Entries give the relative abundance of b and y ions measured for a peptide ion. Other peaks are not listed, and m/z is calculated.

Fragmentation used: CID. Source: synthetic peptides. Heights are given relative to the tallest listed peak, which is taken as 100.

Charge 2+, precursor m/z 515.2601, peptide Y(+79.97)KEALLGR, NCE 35
175.119   1 = y1,
229.658   2 = y4^2,
232.140   5 = y2,
286.609   2 = b4^2,
345.224   11 = y3,
372.132   10 = b2,
393.745   3 = y7^2,
458.309   100 = y4,
501.174   4 = b3,
529.346   15 = y5,
572.212   10 = b4,
658.388   20 = y6,
685.296   4 = b5,
798.380   5 = b6

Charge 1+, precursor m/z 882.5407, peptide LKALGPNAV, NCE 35
313.223   4 = b3,
400.219   34 = y4,
426.307   9 = b4,
457.241   56 = y5,
483.329   22 = b5,
570.325   72 = y6,
580.382   5 = b6,
641.362   64 = y7,
694.425   37 = b7,
765.462   100 = b8,
769.457   11 = y8

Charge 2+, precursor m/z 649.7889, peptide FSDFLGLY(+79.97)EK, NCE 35
235.108   5 = b2,
276.155   2 = y2,
350.135   12 = b3,
475.225   1 = y7^2,
497.203   7 = b4,
519.185   29 = y3,
532.739   3 = y8^2,
610.287   36 = b5,
632.269   18 = y4,
667.309   4 = b6,
689.291   100 = y5,
780.393   12 = b7,
802.375   33 = y6,
949.443   15 = y7,
1023.422   4 = b8,
1064.470   25 = y8,
1151.502   6 = y9,
1152.465   5 = b9

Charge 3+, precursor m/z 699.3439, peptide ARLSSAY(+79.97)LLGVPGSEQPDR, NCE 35
387.199   8 = y3,
443.207   100 = y8^2,
471.726   3 = b8^2,
492.741   5 = y9^2,
515.294   6 = b5,
521.252   4 = y10^2,
528.268   7 = b9^2,
556.779   30 = b10^2,
577.794   1 = y11^2,
586.331   1 = b6,
606.313   67 = b11^2,
634.336   1 = y12^2,
644.300   3 = y5,
654.839   6 = b12^2,
683.350   4 = b13^2,
726.866   2 = b14^2,
731.332   4 = y6,
788.353   5 = y7,
791.387   7 = b15^2,
829.360   1 = b7,
855.417   13 = b16^2,
885.406   100 = y8,
934.943   1 = y17^2,
942.444   5 = b8,
961.456   1 = b18^2,
984.474   2 = y9,
1041.496   7 = y10,
1055.529   4 = b9,
1112.550   12 = b10,
1211.618   29 = b11

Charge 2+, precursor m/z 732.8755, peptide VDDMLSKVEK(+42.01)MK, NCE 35
278.153   4 = y2,
330.130   13 = b3,
446.252   3 = y7^2,
448.259   12 = y3,
461.170   3 = b4,
502.794   4 = y8^2,
568.314   37 = y9^2,
574.254   7 = b5,
577.301   16 = y4,
594.302   2 = b10^2,
625.828   100 = y10^2,
659.823   2 = b11^2,
661.286   3 = b6,
676.370   26 = y5,
683.341   15 = y11^2,
789.381   3 = b7,
804.465   16 = y6,
888.450   9 = b8,
891.497   54 = y7,
1004.581   18 = y8,
1017.492   7 = b9,
1135.621   2 = y9,
1187.598   6 = b10,
1250.648   2 = y10,
1318.638   7 = b11

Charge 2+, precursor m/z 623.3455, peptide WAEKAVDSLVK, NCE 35
246.181   12 = y2,
258.124   21 = b2,
359.265   4 = y3,
387.166   22 = b3,
400.701   1 = b7^2,
430.266   7 = y8^2,
444.217   2 = b8^2,
446.297   100 = y4,
494.787   16 = y9^2,
500.759   7 = b9^2,
515.261   11 = b4,
530.306   31 = y10^2,
550.293   2 = b10^2,
561.324   25 = y5,
586.298   16 = b5,
660.393   41 = y6,
685.367   11 = b6,
731.430   98 = y7,
800.394   75 = b7,
859.525   46 = y8,
887.426   7 = b8,
988.567   42 = y9,
1000.510   28 = b9,
1059.604   12 = y10,
1099.578   30 = b10

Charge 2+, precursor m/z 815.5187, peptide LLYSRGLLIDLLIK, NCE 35
260.197   6 = y2,
373.281   6 = y3,
390.239   1 = b3,
458.784   3 = b8^2,
486.365   39 = y4,
515.326   4 = b9^2,
572.840   34 = b10^2,
601.392   11 = y5,
620.903   3 = y11^2,
629.382   17 = b11^2,
633.372   7 = b5,
685.924   5 = b12^2,
690.393   3 = b6,
702.435   4 = y12^2,
714.476   6 = y6,
758.977   2 = y13^2,
803.477   10 = b7,
827.560   4 = y7,
916.561   13 = b8,
940.644   1 = y8,
997.666   7 = y9,
1029.646   21 = b9,
1144.672   100 = b10,
1240.799   1 = y11,
1257.757   29 = b11,
1370.841   49 = b12,
1403.862   1 = y12,
1483.925   25 = b13

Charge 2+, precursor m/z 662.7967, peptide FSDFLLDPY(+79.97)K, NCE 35
235.108   6 = b2,
350.135   17 = b3,
390.142   5 = y2,
487.195   100 = y3,
488.233   14 = y7^2,
497.203   11 = b4,
545.746   3 = y8^2,
589.262   2 = y9^2,
602.222   98 = y4,
610.287   46 = b5,
715.306   95 = y5,
723.371   41 = b6,
828.390   47 = y6,
838.398   49 = b7,
935.451   1 = b8,
975.459   21 = y7,
1090.486   26 = y8,
1177.518   5 = y9,
1178.481   5 = b9

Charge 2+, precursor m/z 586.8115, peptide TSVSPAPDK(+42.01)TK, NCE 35
189.087   6 = b2,
288.155   9 = b3,
315.676   2 = y5^2,
351.195   2 = y6^2,
375.187   26 = b4,
399.721   26 = y7^2,
418.266   3 = y3,
443.237   19 = y8^2,
472.240   4 = b5,
492.772   19 = y9^2,
513.759   2 = b10^2,
533.293   2 = y4,
536.288   5 = y10^2,
543.277   10 = b6,
630.346   19 = y5,
701.383   9 = y6,
755.357   2 = b8,
798.436   100 = y7,
885.468   59 = y8,
925.463   4 = b9,
984.536   9 = y9,
1026.510   19 = b10

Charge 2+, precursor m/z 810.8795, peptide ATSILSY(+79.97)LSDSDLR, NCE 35
288.203   22 = y2,
373.208   6 = b4,
403.230   6 = y3,
486.292   10 = b5,
490.262   26 = y4,
573.324   5 = b6,
605.289   52 = y5,
624.779   10 = y10^2,
681.321   8 = y11^2,
692.321   51 = y6,
724.837   14 = y12^2,
775.361   2 = y13^2,
805.405   13 = y7,
816.354   2 = b7,
929.438   23 = b8,
1016.470   20 = b9,
1048.435   39 = y8,
1131.497   17 = b10,
1135.467   100 = y9,
1218.529   7 = b11,
1248.551   58 = y10,
1333.556   9 = b12,
1361.635   3 = y11,
1446.640   9 = b13,
1448.667   2 = y12

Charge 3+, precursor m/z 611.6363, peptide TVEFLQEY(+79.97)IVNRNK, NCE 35
201.123   4 = b2,
330.166   1 = b3,
493.745   1 = y7^2,
558.266   2 = y8^2,
678.837   4 = y10^2,
752.371   13 = y11^2,
816.893   100 = y12^2,
866.427   2 = y13^2

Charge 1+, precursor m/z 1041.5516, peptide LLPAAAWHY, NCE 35
319.140   7 = y2,
324.228   6 = b3,
395.265   2 = b4,
466.302   4 = b5,
505.219   19 = y3,
537.340   11 = b6,
576.257   9 = y4,
647.294   11 = y5,
718.331   2 = y6,
723.419   31 = b7,
815.383   100 = y7,
860.478   93 = b8,
928.468   3 = y8

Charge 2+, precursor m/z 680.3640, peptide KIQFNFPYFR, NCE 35
242.186   7 = b2,
322.187   10 = y2,
365.190   5 = y5^2,
370.245   7 = b3,
389.716   2 = b6^2,
422.211   5 = y6^2,
438.242   5 = b7^2,
485.251   12 = y3,
517.313   15 = b4,
519.774   5 = b8^2,
559.775   29 = y8^2,
582.303   100 = y4,
593.308   5 = b9^2,
616.317   10 = y9^2,
631.356   22 = b5,
729.372   59 = y5,
778.425   20 = b6,
843.415   39 = y6,
875.477   12 = b7,
990.483   59 = y7,
1038.541   2 = b8,
1118.542   78 = y8,
1185.609   12 = b9,
1231.626   34 = y9